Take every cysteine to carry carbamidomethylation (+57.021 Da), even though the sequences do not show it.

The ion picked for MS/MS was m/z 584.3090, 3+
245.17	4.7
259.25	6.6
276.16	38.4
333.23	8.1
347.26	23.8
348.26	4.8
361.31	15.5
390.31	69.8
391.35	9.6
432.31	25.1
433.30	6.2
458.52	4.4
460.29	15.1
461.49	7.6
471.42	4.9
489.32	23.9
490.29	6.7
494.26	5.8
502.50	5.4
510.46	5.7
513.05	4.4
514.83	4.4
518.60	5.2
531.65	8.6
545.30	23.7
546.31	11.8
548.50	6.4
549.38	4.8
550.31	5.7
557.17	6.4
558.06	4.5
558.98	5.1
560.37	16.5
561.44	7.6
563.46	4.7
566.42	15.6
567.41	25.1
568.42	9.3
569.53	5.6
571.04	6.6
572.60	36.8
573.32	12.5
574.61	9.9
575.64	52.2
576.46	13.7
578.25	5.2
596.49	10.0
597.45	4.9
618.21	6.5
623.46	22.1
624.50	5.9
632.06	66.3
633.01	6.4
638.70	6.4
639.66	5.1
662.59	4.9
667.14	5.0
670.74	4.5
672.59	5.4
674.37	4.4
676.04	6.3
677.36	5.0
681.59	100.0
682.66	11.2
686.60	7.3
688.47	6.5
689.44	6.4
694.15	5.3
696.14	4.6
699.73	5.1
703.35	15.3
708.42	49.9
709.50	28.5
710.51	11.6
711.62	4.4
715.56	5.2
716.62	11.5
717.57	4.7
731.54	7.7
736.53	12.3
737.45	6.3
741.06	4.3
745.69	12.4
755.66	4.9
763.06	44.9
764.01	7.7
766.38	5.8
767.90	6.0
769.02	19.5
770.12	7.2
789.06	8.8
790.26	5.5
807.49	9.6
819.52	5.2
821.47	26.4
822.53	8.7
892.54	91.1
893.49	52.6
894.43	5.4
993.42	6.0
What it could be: {"LLYDLADKMGAAVGASR": 0.99}
Molecular formula: C76H127N21O24S
Theoretical neutral mass: 1749.9084 Da
Precursor mass error: -1.8 ppm
Share of listed intensity explained: 30%
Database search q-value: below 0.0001
From protein: Electron transfer flavoprotein subunit alpha (A0A8W8HS69)
Order taken from the database: Y3-L5, A6-M9, G10-A11, V13-G14
Fragment assignments: 333.23: y3 | 390.31: y4 or b3 | 489.32: y5 | 490.29: y5+i | 560.37: y6 | 561.44: y6+i | 567.41: y12^2 | 596.49: b11^2 | 632.06: b12^2 | 681.59: y14^2 or b13^2 | 688.47: y8 | 736.53: b15-18^2 | 745.69: b15^2 | 763.06: y15^2 | 789.06: b16^2

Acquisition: Sample organism: Magallana gigas. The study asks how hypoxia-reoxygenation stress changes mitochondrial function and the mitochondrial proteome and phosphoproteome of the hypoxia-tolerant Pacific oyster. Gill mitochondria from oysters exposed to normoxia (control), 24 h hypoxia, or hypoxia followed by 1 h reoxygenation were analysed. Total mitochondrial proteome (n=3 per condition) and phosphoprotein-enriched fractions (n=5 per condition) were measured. Sample conditions: material: gill mitochondria; extract: phosphoprotein-enriched mitochondrial proteins. The digestion used trypsin. The fragment scans are low resolution (about ±0.5 m/z).